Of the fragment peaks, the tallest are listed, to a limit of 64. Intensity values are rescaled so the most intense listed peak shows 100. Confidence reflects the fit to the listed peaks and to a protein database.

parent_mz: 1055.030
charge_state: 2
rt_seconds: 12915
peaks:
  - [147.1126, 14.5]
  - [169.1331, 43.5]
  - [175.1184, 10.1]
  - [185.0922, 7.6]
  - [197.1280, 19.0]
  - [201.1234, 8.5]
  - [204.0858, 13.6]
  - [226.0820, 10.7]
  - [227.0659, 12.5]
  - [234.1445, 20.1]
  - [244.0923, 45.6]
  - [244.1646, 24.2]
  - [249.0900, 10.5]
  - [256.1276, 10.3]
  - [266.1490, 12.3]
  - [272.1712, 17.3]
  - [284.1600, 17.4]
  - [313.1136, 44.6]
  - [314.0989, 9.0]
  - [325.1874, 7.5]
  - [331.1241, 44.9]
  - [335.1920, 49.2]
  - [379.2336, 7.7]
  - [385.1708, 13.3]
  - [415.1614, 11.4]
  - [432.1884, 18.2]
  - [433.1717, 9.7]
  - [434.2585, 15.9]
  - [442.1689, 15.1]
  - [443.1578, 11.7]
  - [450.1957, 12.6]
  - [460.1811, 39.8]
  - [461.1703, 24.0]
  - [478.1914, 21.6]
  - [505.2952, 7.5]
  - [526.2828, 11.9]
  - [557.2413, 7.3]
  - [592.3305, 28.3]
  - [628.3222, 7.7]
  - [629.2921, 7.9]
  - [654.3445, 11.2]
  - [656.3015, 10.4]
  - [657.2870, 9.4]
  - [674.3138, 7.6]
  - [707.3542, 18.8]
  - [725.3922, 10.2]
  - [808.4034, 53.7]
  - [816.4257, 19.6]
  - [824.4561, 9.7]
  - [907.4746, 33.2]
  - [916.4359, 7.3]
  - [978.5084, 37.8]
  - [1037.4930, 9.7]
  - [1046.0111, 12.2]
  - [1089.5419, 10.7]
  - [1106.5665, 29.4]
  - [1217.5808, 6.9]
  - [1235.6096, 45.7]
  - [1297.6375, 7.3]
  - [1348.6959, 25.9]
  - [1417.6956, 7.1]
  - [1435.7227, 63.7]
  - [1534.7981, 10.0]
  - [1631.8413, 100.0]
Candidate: QDSFPVSLEQAVTDSAVTSK (confidence 90%)
Modifications: none; Calculated monoisotopic mass: 2108.0273 Da; Matched intensity: 79%; Bond coverage: 18 of 19; Source protein: Microtubule-associated protein (MAP2, U3CWC0); Protein's organism: Callithrix jacchus; Order not fixed by the main ion series: Q1-D2
Fragment matches:
- 147.1126: y1
- 234.1445: y2
- 335.1920: y3
- 434.2585: y4
- 505.2952: y5
- 592.3305: y6
- 707.3542: y7
- 808.4034: y8
- 907.4746: y9
- 978.5084: y10
- 1106.5665: y11
- 1235.6096: y12
- 1348.6959: y13
- 1435.7227: y14
- 1534.7981: y15
- 1631.8413: y16
- 816.4257: y16(2+)
- 244.0923: b2
- 331.1241: b3
- 478.1914: b4
- 674.3138: b6
- 1089.5419: y11-17
- 226.0820: b2-18
- 227.0659: b2-17
- 313.1136: b3-18
- 314.0989: b3-17
- 460.1811: b4-18
- 461.1703: b4-17
- 656.3015: b6-18
- 657.2870: b6-17
- 450.1957: a4
- 1046.0111: precursor-18(2+)
- 169.1331: int PV-28
- 197.1280: int PV
- 201.1234: int SL
- 266.1490: int PVS-18
- 284.1600: int PVS
- 526.2828: int PVSLE
- 654.3445: int PVSLEQ

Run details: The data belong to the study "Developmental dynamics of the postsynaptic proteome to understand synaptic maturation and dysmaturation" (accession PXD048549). Species listed for the study: Callithrix jacchus and Mus musculus. Conditions of this sample: health: normal; time: adult; extract: postsynaptic density fraction. The proteins had been digested by trypsin. How were the spectra acquired? On Q Exactive HF-X, using HCD.